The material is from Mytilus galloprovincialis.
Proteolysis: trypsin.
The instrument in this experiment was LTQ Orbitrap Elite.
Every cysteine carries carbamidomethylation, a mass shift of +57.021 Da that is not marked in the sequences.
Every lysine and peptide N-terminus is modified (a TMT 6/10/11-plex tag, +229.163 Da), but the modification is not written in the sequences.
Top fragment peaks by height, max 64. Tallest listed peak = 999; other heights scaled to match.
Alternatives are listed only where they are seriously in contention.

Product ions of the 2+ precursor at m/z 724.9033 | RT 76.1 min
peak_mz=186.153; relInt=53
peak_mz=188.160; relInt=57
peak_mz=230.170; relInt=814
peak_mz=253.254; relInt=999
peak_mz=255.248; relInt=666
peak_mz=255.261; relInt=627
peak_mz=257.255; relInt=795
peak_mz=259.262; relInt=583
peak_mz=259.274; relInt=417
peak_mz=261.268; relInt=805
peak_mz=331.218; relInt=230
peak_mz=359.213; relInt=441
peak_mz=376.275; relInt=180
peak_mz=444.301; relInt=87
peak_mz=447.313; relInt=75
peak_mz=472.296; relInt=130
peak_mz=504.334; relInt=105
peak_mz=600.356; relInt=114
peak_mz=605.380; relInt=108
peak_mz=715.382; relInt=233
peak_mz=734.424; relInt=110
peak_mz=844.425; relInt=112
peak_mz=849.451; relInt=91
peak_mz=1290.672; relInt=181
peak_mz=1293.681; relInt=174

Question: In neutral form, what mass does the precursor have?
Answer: M = (m/z − 1.00728) × 2 = 1447.792 Da.

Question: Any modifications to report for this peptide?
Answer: No, none to report.

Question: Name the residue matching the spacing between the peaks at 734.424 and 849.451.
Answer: Peak-to-peak difference 115.027; matches aspartate (D), residue mass 115.027.

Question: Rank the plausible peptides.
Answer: ELQDETGAK
Reliability: 0.99

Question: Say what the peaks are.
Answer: 230.170: intact tag; 331.218: a1; 359.213: b1; 376.275: y1; 444.301: a2; 447.313: y2; 472.296: b2; 504.334: y3; 600.356: b3; 605.380: y4; 715.382: b4; 734.424: y5; 844.425: b5; 849.451: y6

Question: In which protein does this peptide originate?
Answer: Far upstream element-binding protein (MGAL_10B001309, A0A8B6GAR0), residues 142 to 150.

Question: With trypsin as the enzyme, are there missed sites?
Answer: Zero.